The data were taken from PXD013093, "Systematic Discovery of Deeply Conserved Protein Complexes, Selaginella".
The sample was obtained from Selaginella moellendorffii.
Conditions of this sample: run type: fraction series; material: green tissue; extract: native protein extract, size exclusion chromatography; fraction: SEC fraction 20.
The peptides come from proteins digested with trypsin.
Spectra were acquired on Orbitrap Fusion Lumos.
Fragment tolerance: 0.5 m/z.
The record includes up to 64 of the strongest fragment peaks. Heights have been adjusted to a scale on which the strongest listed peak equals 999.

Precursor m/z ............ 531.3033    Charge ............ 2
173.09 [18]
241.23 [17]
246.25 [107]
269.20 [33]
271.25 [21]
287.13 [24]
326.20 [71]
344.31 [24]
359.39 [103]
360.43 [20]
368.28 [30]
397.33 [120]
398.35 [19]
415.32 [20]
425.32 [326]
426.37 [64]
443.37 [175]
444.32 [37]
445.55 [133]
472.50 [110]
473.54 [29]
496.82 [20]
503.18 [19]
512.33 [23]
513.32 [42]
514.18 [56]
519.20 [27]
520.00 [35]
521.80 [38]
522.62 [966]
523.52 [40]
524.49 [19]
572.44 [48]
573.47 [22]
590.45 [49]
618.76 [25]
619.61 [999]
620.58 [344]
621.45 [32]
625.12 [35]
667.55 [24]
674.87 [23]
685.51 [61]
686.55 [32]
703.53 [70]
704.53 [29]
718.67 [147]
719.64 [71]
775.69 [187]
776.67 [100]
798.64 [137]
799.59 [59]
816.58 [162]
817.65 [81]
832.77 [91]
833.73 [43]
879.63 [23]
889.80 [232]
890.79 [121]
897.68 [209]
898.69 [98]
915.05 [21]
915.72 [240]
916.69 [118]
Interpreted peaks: 246.25 -> y2 | 359.39 -> y3 | 472.50 -> y4 | 619.61 -> y5 | 718.67 -> y6 | 775.69 -> y7 | 832.77 -> y8 | 889.80 -> y9 | 445.55 -> y9++ | 287.13 -> b4 | 344.31 -> b5 | 443.37 -> b6 | 590.45 -> b7 | 703.53 -> b8 | 816.58 -> b9 | 915.72 -> b10 | 269.20 -> b4-H2O | 326.20 -> b5-H2O | 425.32 -> b6-H2O | 572.44 -> b7-H2O | 685.51 -> b8-H2O | 798.64 -> b9-H2O | 897.68 -> b10-H2O | 415.32 -> a6 | 522.62 -> precursor-H2O++ | 360.43 -> y3 M+1 | 426.37 -> b6-H2O M+1 | 444.32 -> b6 M+1 | 473.54 -> y4 M+1 | 573.47 -> b7-H2O M+1 | 620.58 -> y5 M+1 | 686.55 -> b8-H2O M+1 | 704.53 -> b8 M+1 | 719.64 -> y6 M+1 | 776.67 -> y7 M+1 | 799.59 -> b9-H2O M+1 | 817.65 -> b9 M+1 | 833.73 -> y8 M+1 | 890.79 -> y9 M+1 | 898.69 -> b10-H2O M+1 | 916.69 -> b10 M+1
ID: GDGGGVFLLVK [0.99]
Mods: none | Chemical formula: C49H80N12O14 | Calculated mass: 1060.5917 Da | Error: +0.3 ppm | Share of listed intensity explained: 89% | Backbone bonds with an ion: 9 of 10 | Observed mass: 1060.592 Da